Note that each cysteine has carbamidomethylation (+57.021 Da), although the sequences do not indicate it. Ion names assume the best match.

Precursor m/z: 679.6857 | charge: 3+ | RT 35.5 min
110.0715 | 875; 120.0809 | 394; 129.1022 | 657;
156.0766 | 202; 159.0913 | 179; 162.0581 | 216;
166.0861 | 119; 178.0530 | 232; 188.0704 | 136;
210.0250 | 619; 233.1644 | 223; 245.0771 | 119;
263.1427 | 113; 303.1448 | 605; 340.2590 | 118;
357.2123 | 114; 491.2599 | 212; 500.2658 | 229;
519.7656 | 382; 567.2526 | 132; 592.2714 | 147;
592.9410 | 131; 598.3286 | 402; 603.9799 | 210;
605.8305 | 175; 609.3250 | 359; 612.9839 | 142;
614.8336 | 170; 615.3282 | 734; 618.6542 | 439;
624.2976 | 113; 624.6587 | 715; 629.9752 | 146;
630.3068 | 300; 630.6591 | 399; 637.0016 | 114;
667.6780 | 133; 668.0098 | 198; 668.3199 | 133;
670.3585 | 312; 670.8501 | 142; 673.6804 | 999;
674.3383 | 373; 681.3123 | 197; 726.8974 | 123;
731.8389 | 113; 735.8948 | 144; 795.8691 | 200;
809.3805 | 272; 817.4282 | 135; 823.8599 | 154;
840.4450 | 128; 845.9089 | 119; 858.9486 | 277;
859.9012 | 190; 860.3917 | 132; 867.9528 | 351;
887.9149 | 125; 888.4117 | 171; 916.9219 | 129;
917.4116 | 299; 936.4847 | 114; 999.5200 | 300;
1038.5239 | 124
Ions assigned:
- 166.0861: y1 +F
- 303.1448: y2 +H
- 567.2526: y4 +YT
- 809.3805: y6 +EI
- 1038.5239: y8 +TK
- 519.7656: y8²⁺
- 840.4450: y13²⁺
- 598.3286: y14³⁺ +L
- 245.0771: b2 +ED
- 999.5200: b8
- 500.2658: b8²⁺
- 614.8336: b10²⁺ +TK
- 735.8948: b12²⁺ +EI
- 817.4282: b13²⁺ +Y
- 867.9528: b14²⁺ +T
- 936.4847: b15²⁺ +H
- 491.2599: b8-H2O²⁺
- 605.8305: b10-H2O²⁺
- 726.8974: b12-H2O²⁺
- 858.9486: b14-H2O²⁺
- 673.6804: precursor-H2O³⁺
- 110.0715: Imm-H
- 120.0809: Imm-F
Best candidate: EDLNKRKDTKEIYTHF (99%)
Elemental formula: C90H141N25O29
Measured neutral mass: 2036.035 Da

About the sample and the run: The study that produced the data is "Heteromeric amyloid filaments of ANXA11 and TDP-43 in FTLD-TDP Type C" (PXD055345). Organism: Homo sapiens. Experimental condition: material: prefrontal cortex, sarkosyl-insoluble filament extract; clinical group: FTLD-TDP type C; extract: sarkosyl-insoluble, chymotrypsin digest; fraction: 2. Digestion protease: chymotrypsin. Tandem mass spectra were obtained on Q Exactive Plus by means of HCD fragmentation.